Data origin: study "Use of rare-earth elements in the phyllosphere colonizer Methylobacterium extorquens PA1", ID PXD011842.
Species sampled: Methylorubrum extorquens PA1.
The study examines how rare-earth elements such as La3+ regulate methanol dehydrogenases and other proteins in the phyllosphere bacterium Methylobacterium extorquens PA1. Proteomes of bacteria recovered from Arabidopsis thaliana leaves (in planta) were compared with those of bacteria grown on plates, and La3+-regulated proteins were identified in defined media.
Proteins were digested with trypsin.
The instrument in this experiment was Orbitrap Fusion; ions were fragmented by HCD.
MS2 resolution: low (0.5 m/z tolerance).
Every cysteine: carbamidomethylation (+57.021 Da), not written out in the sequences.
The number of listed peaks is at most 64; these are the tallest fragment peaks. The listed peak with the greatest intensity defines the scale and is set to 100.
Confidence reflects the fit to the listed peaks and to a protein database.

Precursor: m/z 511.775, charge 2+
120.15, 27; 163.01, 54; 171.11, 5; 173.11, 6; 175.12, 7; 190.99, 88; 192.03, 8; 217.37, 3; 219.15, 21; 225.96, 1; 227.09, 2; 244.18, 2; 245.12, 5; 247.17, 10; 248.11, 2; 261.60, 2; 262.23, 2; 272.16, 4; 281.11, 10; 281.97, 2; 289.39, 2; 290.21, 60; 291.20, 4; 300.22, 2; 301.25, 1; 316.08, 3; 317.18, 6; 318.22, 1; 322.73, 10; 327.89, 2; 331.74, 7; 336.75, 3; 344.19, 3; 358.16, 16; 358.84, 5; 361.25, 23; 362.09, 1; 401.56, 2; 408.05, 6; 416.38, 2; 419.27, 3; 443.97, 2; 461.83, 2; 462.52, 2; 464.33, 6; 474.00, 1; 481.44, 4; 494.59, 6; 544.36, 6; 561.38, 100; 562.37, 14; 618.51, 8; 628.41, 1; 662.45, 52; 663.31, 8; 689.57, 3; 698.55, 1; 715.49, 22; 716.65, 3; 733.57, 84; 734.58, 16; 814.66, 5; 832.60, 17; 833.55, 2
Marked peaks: 120.15 [imm. F]; 163.01 [a(1)]; 175.12 [y(1)]; 190.99 [b(1)]; 272.16 [b(2)-H2O]; 281.11 [y(5)²⁺]; 290.21 [b(2)]; 300.22 [y(3)-NH3]; 317.18 [y(3)]; 322.73 [y(6)-H2O²⁺]; 331.74 [y(6)²⁺]; 361.25 [b(3)]; 362.09 [b(3) iso1]; 464.33 [y(4)]; 544.36 [y(5)-NH3]; 561.38 [y(5)]; 562.37 [y(5) iso1]; 662.45 [y(6)]; 663.31 [y(6) iso1]; 715.49 [y(7)-H2O]; 716.65 [y(7)-H2O iso1]; 733.57 [y(7)]; 734.58 [y(7) iso1]; 832.60 [y(8)]; 833.55 [y(8) iso1]
Best match: [Carbamyl]-FVATPFAAR
Match probability: 0.85
PTMs: carbamylation on the N-terminus
Chemical formula: C48H71N13O12
Matched intensity: 80%
Bond coverage: 7 of 8
Protein's organism: Methylorubrum extorquens